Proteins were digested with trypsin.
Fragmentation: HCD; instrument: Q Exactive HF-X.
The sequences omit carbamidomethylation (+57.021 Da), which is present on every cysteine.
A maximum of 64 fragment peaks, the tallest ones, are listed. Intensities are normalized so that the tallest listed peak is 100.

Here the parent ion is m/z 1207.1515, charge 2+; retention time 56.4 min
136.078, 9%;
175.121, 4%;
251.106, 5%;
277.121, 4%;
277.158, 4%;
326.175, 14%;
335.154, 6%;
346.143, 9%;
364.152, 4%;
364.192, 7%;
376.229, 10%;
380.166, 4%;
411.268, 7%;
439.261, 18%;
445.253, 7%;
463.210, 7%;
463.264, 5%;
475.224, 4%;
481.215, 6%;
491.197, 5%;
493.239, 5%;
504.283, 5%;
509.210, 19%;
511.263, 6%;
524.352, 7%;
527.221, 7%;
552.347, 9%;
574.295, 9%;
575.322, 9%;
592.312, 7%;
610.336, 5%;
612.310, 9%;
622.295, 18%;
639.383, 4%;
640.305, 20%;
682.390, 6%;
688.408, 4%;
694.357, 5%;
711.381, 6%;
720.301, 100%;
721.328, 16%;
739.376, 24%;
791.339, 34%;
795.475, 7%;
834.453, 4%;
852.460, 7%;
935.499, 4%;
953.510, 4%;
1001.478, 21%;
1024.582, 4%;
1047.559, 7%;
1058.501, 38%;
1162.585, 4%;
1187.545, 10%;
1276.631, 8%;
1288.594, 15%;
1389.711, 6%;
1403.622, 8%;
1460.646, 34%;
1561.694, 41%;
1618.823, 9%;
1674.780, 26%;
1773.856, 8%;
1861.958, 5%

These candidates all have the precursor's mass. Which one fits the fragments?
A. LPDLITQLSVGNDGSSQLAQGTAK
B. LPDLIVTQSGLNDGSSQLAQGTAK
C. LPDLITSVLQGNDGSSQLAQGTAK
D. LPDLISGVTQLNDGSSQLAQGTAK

LPDLISGVTQLNDGSSQLAQGTAK, candidate D. Matched b and y ions stand at 10 for A, 12 for B, 10 for C and 15 for D.

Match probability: 99%
Marked peaks: 326.175: b3, 376.229: y4, 411.268: a4, 439.261: b4, 504.283: y5, 524.352: a5, 552.347: b5, 575.322: y6, 639.383: b6, 688.408: y7, 795.475: b8, 1024.582: b10, 1047.559: y11, 1162.585: y12, 1276.631: y13, 1389.711: y14, 1618.823: y16, 1861.958: y19